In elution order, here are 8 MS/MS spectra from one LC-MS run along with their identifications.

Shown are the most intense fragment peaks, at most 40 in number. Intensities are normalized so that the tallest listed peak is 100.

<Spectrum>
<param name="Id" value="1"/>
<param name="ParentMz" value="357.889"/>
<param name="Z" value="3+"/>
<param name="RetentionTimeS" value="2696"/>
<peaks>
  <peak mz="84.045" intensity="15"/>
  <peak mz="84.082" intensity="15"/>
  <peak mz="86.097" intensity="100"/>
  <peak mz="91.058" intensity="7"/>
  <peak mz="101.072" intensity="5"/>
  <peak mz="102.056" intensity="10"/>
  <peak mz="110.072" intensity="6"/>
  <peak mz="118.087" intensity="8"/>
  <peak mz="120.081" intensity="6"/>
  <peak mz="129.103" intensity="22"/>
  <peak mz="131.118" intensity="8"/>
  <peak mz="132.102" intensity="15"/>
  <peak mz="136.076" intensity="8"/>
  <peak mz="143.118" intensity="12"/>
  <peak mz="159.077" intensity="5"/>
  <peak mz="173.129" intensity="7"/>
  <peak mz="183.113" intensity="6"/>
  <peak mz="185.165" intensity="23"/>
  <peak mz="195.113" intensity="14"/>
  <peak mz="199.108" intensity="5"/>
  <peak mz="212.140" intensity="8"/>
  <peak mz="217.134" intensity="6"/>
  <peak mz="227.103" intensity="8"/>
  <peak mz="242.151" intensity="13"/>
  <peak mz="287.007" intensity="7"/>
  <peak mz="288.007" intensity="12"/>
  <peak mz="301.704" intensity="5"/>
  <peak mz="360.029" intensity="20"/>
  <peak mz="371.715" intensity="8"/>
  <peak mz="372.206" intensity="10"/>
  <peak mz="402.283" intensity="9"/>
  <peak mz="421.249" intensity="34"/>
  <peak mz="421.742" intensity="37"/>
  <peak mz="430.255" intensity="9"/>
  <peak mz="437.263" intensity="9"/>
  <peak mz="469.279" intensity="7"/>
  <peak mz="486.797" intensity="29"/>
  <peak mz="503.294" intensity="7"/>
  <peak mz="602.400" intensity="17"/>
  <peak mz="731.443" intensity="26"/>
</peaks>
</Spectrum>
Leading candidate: VLQESIKRV - secure, 99%
Explained intensity: 63%; Observed mass: 1070.645 Da
Marked peaks:
imm E-H2O: 84.045
imm K-NH3: 84.082
imm L/I: 86.097
imm Q: 101.072
imm E: 102.056
y1: 118.087
a2: 185.165
LQ internal: 242.151
y5^2+: 301.704
y3: 402.283
y7-H2O^2+: 421.249
y7-NH3^2+: 421.742
y7^2+: 430.255
b8-NH3^2+: 469.279
y8^2+: 486.797
y5: 602.400
y6: 731.443

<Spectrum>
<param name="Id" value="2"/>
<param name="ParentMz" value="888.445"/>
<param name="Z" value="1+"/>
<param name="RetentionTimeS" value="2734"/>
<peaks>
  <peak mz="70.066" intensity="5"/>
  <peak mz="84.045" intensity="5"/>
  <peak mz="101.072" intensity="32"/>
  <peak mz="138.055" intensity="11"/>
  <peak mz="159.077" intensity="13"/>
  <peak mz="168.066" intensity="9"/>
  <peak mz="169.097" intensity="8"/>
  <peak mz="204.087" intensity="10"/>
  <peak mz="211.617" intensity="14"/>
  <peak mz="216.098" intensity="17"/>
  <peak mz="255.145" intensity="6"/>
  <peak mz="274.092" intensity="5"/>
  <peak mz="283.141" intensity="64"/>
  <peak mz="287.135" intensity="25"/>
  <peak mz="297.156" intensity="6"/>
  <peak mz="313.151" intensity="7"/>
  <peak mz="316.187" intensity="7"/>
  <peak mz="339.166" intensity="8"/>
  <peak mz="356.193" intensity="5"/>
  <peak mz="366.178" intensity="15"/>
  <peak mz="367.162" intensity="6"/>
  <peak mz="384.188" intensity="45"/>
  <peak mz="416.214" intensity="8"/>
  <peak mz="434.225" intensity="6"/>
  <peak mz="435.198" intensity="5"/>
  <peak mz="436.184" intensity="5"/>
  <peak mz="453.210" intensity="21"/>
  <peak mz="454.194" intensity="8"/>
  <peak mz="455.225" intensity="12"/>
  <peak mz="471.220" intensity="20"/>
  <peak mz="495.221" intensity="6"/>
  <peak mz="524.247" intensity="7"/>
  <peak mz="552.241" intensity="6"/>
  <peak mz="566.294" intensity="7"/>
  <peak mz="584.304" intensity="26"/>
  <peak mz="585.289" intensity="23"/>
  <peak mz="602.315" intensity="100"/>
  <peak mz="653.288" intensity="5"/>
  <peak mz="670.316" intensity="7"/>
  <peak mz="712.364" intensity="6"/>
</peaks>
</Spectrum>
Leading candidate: SAQPANTSL - secure, 99%
Explained intensity: 77%; Observed mass: 887.438 Da
Marked peaks:
imm P: 70.066
imm Q-NH3: 84.045
imm Q: 101.072
b2: 159.077
PA internal: 169.097
NT internal: 216.098
PAN internal: 283.141
b3: 287.135
AQP internal: 297.156
a4: 356.193
b4-H2O: 366.178
b4-NH3: 367.162
b4: 384.188
y4-H2O: 416.214
y4: 434.225
b5: 455.225
PANTS internal: 471.220
b6-NH3: 552.241
y6-H2O: 584.304
y6-NH3: 585.289
y6: 602.315
b7-NH3: 653.288
b7: 670.316
y7-H2O: 712.364

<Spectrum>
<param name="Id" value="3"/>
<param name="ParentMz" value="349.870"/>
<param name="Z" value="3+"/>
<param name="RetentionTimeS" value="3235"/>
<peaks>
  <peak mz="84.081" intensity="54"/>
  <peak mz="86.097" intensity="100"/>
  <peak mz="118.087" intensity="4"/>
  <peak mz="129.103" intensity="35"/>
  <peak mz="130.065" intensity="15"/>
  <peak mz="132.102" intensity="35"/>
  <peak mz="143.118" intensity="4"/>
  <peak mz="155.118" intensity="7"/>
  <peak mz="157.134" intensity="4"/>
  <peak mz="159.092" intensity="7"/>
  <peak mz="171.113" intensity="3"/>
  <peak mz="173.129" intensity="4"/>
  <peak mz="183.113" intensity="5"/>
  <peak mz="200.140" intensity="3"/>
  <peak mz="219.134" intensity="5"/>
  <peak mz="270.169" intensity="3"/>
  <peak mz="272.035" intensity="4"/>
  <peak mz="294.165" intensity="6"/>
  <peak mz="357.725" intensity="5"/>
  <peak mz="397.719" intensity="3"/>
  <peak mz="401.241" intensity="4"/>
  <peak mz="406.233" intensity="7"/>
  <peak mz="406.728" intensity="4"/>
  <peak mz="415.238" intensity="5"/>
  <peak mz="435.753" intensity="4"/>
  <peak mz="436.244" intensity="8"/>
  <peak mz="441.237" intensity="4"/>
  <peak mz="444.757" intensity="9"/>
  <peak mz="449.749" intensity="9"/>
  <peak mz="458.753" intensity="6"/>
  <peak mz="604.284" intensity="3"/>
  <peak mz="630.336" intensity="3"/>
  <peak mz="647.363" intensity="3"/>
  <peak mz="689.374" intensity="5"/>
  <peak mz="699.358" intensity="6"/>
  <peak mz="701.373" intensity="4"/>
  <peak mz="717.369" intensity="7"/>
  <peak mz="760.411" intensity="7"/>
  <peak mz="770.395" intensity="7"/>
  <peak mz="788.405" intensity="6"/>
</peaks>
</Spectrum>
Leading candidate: KAISRWSSL - probable, 90%
Explained intensity: 61%; Observed mass: 1046.588 Da
Marked peaks:
imm K-NH3: 84.081
imm L/I: 86.097
y1: 132.102
imm W: 159.092
b2-NH3: 183.113
b2: 200.140
y2: 219.134
b5-NH3^2+: 270.169
b7-H2O^2+: 406.233
b7-NH3^2+: 406.728
b7^2+: 415.238
b8-H2O^2+: 449.749
b8^2+: 458.753
y5-H2O: 630.336
y6-H2O: 717.369

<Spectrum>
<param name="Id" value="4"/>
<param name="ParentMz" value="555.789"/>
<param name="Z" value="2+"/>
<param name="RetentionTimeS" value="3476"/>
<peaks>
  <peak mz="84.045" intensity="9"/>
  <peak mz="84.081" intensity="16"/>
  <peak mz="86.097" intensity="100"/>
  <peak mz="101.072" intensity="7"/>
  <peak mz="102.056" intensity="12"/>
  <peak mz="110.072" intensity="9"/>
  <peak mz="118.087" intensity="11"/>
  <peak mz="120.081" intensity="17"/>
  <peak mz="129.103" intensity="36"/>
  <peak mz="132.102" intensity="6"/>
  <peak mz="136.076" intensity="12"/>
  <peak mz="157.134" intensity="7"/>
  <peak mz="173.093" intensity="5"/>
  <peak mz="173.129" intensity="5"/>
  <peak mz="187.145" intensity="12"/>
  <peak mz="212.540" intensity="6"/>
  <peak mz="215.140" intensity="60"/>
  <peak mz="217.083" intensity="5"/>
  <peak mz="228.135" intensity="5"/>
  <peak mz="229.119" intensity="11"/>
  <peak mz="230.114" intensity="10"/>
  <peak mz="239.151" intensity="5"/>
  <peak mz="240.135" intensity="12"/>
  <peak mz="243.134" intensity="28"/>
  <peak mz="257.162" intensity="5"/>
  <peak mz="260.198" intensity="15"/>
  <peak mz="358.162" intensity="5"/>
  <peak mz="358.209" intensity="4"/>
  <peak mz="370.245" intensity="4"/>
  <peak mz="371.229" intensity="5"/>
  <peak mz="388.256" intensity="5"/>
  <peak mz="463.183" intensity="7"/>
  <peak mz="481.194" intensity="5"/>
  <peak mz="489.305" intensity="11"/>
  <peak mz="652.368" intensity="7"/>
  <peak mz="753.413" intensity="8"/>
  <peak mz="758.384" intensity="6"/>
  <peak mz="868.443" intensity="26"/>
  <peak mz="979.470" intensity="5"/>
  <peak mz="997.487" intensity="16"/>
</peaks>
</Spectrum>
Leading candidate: IEDTYTQKL - secure, 99%
Explained intensity: 71%; Observed mass: 1109.563 Da
Marked peaks:
imm E-H2O: 84.045
imm K-NH3: 84.081
imm L/I: 86.097
imm Q: 101.072
imm E: 102.056
y1: 132.102
imm Y: 136.076
a2: 215.140
DT internal: 217.083
TQ internal: 230.114
b2: 243.134
QK internal: 257.162
y2: 260.198
b3: 358.162
TQK internal: 358.209
y3-H2O: 370.245
y3-NH3: 371.229
y3: 388.256
DTYT internal: 481.194
y4: 489.305
y5: 652.368
y6: 753.413
y7: 868.443
b8: 979.470
y8: 997.487

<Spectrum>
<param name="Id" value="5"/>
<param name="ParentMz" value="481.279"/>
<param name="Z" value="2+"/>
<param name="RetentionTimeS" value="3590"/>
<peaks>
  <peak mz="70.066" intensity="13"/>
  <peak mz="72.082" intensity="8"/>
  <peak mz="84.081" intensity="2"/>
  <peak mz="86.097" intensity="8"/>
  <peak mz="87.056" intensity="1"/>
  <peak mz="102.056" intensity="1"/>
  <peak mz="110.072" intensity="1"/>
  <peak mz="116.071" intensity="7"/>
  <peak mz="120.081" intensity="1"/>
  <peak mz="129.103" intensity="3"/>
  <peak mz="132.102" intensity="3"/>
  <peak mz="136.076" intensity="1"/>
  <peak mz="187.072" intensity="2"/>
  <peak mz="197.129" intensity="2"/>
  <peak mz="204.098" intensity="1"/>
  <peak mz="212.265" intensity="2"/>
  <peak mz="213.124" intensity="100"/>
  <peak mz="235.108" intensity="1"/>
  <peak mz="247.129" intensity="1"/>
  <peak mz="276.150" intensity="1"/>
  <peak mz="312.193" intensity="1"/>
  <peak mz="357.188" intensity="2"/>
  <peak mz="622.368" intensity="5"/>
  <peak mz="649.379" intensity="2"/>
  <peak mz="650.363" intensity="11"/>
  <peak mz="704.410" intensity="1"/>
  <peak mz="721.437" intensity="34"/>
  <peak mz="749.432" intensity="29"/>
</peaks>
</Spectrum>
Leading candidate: REAPPVVPP - secure, 99%
Explained intensity: 88%; Observed mass: 960.543 Da
Marked peaks:
imm P: 70.066
imm V: 72.082
imm E: 102.056
y1: 116.071
PV internal: 197.129
y2: 213.124
b5^2+: 276.150
y3: 312.193
b3: 357.188
a6: 622.368
b6: 650.363
a7: 721.437
b7: 749.432

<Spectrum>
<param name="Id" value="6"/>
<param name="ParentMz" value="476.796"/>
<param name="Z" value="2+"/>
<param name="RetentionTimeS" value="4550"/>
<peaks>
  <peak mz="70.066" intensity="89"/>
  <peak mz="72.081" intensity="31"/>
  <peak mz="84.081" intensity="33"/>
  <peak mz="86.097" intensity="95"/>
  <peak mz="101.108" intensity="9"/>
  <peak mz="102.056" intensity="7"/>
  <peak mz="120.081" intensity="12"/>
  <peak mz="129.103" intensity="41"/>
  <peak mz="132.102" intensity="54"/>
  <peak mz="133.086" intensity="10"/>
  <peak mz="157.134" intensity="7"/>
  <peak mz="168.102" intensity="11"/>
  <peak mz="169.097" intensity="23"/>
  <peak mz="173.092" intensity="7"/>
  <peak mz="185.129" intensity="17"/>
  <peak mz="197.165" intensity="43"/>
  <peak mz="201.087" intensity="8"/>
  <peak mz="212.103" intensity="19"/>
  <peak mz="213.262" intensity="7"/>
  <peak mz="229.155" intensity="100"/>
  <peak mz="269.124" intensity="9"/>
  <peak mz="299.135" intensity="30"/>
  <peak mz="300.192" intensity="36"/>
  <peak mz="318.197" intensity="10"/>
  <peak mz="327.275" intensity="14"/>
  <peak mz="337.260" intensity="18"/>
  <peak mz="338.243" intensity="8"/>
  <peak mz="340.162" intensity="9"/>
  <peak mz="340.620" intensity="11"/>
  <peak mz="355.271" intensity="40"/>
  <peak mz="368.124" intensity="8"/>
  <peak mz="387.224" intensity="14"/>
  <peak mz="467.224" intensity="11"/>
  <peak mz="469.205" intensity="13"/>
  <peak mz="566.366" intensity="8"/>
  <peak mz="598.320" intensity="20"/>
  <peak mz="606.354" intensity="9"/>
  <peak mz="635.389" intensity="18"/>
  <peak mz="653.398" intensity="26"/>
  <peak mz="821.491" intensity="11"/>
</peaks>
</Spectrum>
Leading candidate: KILPNSPAL - secure, 99%
Explained intensity: 64%; Observed mass: 951.577 Da
Marked peaks:
imm P: 70.066
imm K-NH3: 84.081
imm L/I: 86.097
a1: 101.108
y1: 132.102
PA internal: 169.097
y2-H2O: 185.129
PN internal: 212.103
PNS internal: 299.135
y3: 300.192
b6-H2O^2+: 318.197
a3: 327.275
b3-H2O: 337.260
b3-NH3: 338.243
b3: 355.271
y4: 387.224
PNSPA internal: 467.224
b5: 566.366
y6: 598.320
b6-H2O: 635.389
b6: 653.398
b8: 821.491

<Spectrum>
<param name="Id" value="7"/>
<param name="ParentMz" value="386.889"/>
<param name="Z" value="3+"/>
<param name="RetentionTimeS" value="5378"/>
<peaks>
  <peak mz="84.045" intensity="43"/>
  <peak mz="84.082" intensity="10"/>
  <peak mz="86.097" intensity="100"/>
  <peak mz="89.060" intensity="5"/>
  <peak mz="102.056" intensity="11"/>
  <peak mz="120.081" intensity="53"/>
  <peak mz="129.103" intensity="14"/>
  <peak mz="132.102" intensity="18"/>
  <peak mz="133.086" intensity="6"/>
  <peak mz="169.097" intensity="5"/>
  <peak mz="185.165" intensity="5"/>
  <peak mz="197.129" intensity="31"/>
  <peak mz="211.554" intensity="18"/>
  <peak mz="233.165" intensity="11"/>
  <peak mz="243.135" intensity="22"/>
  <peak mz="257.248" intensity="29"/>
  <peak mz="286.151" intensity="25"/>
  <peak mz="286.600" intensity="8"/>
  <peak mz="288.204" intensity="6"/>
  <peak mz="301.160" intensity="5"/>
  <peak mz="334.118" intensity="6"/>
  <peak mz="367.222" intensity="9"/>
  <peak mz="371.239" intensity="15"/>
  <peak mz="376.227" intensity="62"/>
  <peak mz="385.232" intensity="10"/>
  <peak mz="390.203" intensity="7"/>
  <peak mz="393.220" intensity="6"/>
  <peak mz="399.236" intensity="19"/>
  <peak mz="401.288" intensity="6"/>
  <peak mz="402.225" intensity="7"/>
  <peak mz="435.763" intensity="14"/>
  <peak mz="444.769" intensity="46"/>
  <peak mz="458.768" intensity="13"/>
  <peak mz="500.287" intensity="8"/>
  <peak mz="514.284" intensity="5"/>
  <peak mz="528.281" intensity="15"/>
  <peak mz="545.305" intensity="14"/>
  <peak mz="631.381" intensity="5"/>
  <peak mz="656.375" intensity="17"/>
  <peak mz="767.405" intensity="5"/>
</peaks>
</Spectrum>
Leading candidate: IEFIKHCRL - probable, 90%
Observed mass: 1157.645 Da
Marked peaks:
imm E-H2O: 84.045
imm K-NH3: 84.082
imm L/I: 86.097
imm E: 102.056
imm F: 120.081
y1: 132.102
b2: 243.135
y2: 288.204
y6^2+: 385.232
b3: 390.203
y7^2+: 458.768
b8^2+: 514.284
y4: 528.281
b5: 631.381
y5: 656.375

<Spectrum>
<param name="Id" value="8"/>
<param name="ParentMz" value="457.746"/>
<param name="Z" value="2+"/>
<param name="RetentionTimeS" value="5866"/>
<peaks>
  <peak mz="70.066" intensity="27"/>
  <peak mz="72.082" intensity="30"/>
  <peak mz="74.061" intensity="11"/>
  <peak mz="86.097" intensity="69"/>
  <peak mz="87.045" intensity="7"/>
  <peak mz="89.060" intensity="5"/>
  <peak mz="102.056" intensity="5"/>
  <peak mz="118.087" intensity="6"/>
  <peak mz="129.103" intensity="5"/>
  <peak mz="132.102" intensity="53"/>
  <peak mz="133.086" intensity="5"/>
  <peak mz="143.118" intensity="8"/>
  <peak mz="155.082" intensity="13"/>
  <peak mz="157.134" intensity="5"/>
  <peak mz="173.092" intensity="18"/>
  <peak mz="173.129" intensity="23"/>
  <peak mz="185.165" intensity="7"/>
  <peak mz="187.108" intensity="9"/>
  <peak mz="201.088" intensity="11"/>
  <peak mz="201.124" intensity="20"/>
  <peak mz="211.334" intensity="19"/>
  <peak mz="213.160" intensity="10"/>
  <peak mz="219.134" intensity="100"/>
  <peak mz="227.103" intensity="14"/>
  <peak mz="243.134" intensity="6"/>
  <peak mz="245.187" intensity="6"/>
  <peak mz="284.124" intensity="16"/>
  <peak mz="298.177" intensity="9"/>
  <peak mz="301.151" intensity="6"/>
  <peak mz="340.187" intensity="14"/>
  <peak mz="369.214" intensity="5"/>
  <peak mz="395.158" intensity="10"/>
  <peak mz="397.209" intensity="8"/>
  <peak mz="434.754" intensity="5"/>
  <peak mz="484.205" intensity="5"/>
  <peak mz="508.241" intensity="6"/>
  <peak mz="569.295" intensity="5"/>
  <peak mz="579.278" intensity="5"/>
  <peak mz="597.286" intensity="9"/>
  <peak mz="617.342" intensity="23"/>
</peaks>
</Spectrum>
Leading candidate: AEGPELVSL - probable, 95% or AEPDAVLSI - outside chance, 5%
Explained intensity: 74%; Observed mass: 913.477 Da
Marked peaks (top candidate):
imm P: 70.066
imm V: 72.082
imm L/I: 86.097
imm E: 102.056
y1: 132.102
GP internal: 155.082
a2: 173.092
LV-CO internal: 185.165
VS internal: 187.108
b2: 201.088
y2-H2O: 201.124
LV internal: 213.160
y2: 219.134
PE internal: 227.103
EL internal: 243.134
EGP internal: 284.124
PEL internal: 340.187
GPEL internal: 397.209
b5: 484.205
a6: 569.295
b6-H2O: 579.278
b6: 597.286

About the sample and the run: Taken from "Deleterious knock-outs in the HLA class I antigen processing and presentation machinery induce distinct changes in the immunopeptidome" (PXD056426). The sample was obtained from Homo sapiens. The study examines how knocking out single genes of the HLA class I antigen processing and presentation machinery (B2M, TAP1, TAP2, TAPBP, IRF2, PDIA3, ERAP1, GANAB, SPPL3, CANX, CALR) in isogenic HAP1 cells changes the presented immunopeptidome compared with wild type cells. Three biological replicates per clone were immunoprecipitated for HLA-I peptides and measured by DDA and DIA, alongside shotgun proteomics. Sample details: strain: HAP1; material: cultured cells; extract: HLA class I immunopeptides (W6/32 immunoprecipitation). No digest: the peptides were measured without adding a protease. The spectra come from Q Exactive HF, and fragmentation was by HCD.